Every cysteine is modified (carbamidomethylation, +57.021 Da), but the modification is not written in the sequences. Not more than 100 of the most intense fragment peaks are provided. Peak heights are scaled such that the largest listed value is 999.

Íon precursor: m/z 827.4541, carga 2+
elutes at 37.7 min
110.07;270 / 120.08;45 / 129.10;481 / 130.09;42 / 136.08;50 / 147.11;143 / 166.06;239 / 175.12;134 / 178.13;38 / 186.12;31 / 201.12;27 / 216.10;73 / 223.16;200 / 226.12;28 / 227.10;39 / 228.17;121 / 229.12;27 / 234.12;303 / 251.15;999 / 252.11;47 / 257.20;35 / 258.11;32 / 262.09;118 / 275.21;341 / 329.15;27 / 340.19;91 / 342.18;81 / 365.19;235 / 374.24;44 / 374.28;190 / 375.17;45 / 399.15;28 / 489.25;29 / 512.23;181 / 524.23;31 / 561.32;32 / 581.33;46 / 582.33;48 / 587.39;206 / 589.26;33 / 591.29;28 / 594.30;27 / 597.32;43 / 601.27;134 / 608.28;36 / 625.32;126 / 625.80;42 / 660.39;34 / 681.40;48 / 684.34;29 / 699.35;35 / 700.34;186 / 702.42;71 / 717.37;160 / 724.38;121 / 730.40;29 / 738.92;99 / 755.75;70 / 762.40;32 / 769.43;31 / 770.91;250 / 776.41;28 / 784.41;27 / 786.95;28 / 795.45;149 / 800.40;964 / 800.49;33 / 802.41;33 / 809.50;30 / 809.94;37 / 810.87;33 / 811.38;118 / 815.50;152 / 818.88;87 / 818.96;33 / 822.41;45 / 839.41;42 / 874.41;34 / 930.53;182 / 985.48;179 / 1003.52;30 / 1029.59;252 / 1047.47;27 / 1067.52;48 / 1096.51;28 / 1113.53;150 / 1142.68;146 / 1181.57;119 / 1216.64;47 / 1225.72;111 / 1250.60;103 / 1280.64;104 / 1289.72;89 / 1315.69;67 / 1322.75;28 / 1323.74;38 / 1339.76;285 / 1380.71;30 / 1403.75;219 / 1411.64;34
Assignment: LHNM(+15.99)IVDLDNVVKK
Estimated probability: 99%
PTMs: oxidation on M4 | Formula: C72H124N20O22S | Precursor mass error: +1.0 ppm | Backbone bonds with an ion: 13 of 13 | Observed mass: 1652.894 Da | Residues the ladder does not order: none
Peak labels: 110.07: immonium H, 129.10: y(1)-H2O, 130.09: y(1)-NH3, 147.11: y(1), 201.12: int(DL-CO), 223.16: a(2), 228.17: int(VK), 229.12: int(DL), 251.15: b(2), 252.11: int(HN), 257.20: y(2)-H2O, 262.09: int(NM(+15.99)), 275.21: y(2), 329.15: int(DNV), 365.19: b(3), 374.28: y(3), 375.17: int(NM(+15.99)I), 399.15: int(HNM(+15.99)), 512.23: b(4), 561.32: b(5)-CH4SO, 587.39: y(5), 591.29: b(10)++, 597.32: a(5), 608.28: b(5)-NH3, 625.32: b(5), 660.39: b(6)-CH4SO, 702.42: y(6), 724.38: b(6), 738.92: y(13)-CH4SO++, 762.40: y(13)-NH3++, 770.91: y(13)++, 795.45: p-CH4SO++, 815.50: y(7), 839.41: b(7), 930.53: y(8), 1003.52: b(9)-CH4SO, 1029.59: y(9), 1067.52: b(9), 1142.68: y(10), 1181.57: b(10), 1216.64: b(11)-CH4SO, 1225.72: y(11)-CH4SO, 1280.64: b(11), 1289.72: y(11), 1339.76: y(12)-CH4SO, 1403.75: y(12)

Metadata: Recorded for this sample: material: SDS-PAGE gel band of immunoprecipitate; treatment: immunoprecipitation with monoclonal antibody; extract: antibody pull-down, in-gel digest. Enzyme used for proteolysis: trypsin. Precursor fragmentation: HCD.